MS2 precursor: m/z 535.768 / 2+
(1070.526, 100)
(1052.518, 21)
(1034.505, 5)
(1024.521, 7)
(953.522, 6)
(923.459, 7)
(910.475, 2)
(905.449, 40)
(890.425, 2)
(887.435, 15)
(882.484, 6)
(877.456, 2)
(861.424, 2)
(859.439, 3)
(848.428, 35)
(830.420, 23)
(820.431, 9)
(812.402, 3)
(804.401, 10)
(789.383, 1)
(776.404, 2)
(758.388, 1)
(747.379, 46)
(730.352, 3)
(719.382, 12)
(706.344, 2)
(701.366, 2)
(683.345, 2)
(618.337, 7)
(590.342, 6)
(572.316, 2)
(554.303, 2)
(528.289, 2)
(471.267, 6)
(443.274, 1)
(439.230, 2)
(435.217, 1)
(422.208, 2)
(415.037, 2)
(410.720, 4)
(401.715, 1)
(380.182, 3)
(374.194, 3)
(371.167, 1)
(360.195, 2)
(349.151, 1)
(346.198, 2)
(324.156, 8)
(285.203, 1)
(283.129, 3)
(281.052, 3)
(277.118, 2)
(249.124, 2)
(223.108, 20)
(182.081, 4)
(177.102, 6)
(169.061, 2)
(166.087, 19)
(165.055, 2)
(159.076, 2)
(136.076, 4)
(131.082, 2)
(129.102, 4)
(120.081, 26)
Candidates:
* RKGEFETGF, probability 99%
PTMs: none
Formula: C48H71N13O15
Intensity explained: 74%
Bonds covered: 6 of 8
Order taken from the database: R1-K2, G3-E4
Fragment assignments:
m/z 120.081: Imm-F
m/z 131.082: int(TG-CO)
m/z 159.076: int(TG)
m/z 166.087: y1
m/z 223.108: y2
m/z 249.124: int(EF-CO)
m/z 277.118: int(EF)
m/z 285.203: b2
m/z 324.156: y3
m/z 374.194: b6^2
m/z 443.274: a4
m/z 471.267: b4
m/z 590.342: a5
m/z 618.337: b5
m/z 719.382: a6
m/z 730.352: b6-NH3
m/z 747.379: b6
m/z 820.431: a7
m/z 830.420: b7-H2O
m/z 848.428: b7
m/z 877.456: a8
m/z 887.435: b8-H2O
m/z 905.449: b8
m/z 1070.526: precursor

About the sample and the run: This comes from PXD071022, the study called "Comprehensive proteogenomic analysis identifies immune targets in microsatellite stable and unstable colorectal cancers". In terms of species, the sample is from Homo sapiens. Digestion protocol: none (no protease). What were the spectra measured on? Orbitrap Ascend.